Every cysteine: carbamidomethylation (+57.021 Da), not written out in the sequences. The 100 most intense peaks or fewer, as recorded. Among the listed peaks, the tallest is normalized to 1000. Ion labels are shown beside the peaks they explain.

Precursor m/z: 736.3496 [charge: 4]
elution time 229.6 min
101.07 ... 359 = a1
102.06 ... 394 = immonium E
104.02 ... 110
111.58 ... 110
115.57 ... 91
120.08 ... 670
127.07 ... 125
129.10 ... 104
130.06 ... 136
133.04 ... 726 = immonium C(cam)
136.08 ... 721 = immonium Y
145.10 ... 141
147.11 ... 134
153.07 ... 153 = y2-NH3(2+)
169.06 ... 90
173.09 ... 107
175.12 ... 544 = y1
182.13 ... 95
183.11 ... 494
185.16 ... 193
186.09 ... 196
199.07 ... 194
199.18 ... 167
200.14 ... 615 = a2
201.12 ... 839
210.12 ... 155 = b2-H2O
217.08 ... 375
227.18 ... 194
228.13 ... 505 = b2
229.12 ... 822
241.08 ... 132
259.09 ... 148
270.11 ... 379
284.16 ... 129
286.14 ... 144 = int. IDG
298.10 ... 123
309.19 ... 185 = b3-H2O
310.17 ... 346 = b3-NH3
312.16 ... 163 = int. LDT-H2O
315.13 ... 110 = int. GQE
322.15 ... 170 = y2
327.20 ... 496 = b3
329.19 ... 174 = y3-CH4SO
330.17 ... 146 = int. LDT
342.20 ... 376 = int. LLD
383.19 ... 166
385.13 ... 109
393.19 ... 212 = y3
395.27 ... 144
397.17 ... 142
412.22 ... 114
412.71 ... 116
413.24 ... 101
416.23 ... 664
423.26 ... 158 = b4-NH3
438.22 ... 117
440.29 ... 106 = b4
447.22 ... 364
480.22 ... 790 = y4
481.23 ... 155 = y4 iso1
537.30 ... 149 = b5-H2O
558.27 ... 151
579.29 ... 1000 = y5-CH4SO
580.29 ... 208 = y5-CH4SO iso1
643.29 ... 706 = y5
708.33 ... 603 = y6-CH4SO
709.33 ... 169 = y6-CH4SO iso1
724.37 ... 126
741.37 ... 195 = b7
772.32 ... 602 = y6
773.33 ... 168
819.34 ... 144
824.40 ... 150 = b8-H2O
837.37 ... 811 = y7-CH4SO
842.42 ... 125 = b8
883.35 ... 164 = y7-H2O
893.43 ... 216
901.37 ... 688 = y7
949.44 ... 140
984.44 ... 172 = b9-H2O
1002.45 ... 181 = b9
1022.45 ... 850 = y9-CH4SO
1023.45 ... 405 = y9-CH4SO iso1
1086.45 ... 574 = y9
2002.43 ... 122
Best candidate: QVVIDGETCLLDILDTAGQEEYSAM(ox)R
How sure: 0.99
Next best: none in contention
Molecular formula: C123H200N32O47S2 | Monoisotopic mass: 2941.3685 Da | Precursor error: +0.3 ppm | Matched intensity: 62% | Bonds covered: 14 of 25 | Measured neutral mass: 2941.369 Da

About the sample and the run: Species: Homo sapiens. Conditions of this sample: strain: HUVEC (primary human umbilical vein endothelial cells); material: endothelial cells; treatment: interleukin 1-beta; extract: cytoplasmic fraction; method: Q Exactive, data-dependent acquisition, label-free. Digestion enzyme: trypsin. MS2 fragmentation method: HCD.